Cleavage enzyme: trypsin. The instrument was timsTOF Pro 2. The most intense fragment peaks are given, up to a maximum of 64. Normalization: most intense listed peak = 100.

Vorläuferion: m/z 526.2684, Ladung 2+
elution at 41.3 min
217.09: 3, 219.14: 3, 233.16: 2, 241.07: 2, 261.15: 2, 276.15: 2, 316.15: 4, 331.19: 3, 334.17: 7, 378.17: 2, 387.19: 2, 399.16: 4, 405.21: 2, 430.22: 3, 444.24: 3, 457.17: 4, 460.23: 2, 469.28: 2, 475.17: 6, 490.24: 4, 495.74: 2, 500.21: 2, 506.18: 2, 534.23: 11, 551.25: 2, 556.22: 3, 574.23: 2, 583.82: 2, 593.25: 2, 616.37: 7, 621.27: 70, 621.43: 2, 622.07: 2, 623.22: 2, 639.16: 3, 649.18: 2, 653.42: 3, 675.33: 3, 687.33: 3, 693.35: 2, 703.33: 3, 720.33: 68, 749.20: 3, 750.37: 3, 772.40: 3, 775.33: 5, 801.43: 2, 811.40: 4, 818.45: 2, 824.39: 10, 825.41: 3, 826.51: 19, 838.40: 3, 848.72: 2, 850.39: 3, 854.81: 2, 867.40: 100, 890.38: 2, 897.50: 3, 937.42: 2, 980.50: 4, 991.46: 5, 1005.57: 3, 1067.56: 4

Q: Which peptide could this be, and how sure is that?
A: ALFVSEEEK (prob. 99%)

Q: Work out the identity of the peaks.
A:
* 534.23 = y4
* 621.27 = y5
* 720.33 = y6
* 867.40 = y7
* 980.50 = y8
* 387.19 = y3-H2O
* 334.17 = internal FVS

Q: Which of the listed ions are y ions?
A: y4, y5, y6, y7 and y8.

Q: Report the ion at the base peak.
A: Ion: y7. m/z: 867.40. Corresponds to the last 7 residues (FVSEEEK), charge 1+.